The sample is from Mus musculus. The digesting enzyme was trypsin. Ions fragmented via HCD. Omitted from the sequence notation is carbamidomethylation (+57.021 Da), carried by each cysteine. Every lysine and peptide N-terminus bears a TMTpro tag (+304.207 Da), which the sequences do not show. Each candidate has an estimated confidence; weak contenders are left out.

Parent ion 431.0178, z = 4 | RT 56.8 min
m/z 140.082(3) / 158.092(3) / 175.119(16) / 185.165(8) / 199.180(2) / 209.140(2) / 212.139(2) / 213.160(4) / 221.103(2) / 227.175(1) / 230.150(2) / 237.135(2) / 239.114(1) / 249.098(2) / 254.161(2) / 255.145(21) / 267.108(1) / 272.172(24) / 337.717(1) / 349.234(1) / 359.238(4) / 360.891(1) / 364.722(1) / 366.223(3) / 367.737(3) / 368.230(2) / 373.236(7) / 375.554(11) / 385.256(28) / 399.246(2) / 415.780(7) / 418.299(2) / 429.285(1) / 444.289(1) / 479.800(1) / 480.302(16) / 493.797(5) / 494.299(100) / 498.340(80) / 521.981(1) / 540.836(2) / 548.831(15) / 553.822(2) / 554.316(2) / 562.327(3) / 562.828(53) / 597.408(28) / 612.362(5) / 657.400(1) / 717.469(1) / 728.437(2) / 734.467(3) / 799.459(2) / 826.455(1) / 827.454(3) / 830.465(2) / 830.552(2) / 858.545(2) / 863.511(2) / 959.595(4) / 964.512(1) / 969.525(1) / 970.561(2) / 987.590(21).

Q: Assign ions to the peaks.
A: 175.119 y_1 | 272.172 y_2 | 385.256 y_3 | 498.340 y_4 | 597.408 y_5 | 734.467 y_6 | 367.737 y_6 2+ | 863.511 y_7 | 337.717 b_3 2+ | 373.236 b_4 2+ | 858.545 b_5 | 987.590 b_6 | 494.299 b_6 2+ | 562.828 b_7 2+ | 375.554 b_7 3+ | 612.362 b_8 2+ | 158.092 y_1-NH3 | 254.161 y_2-H2O | 255.145 y_2-NH3 | 368.230 y_3-NH3 | 657.400 b_3-NH3 | 728.437 b_4-NH3 | 364.722 b_4-NH3 2+ | 970.561 b_6-NH3 | 553.822 b_7-H2O 2+ | 554.316 b_7-NH3 2+ | 830.552 a_5 | 959.595 a_6 | 185.165 internal VI-CO | 199.180 internal II-CO | 209.140 internal HV-CO | 213.160 internal VI | 227.175 internal II | 237.135 internal HV | 239.114 internal EH-CO | 249.098 internal EH-H2O | 267.108 internal EH

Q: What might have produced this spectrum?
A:
1. RVNAIEHVIIPR: 99%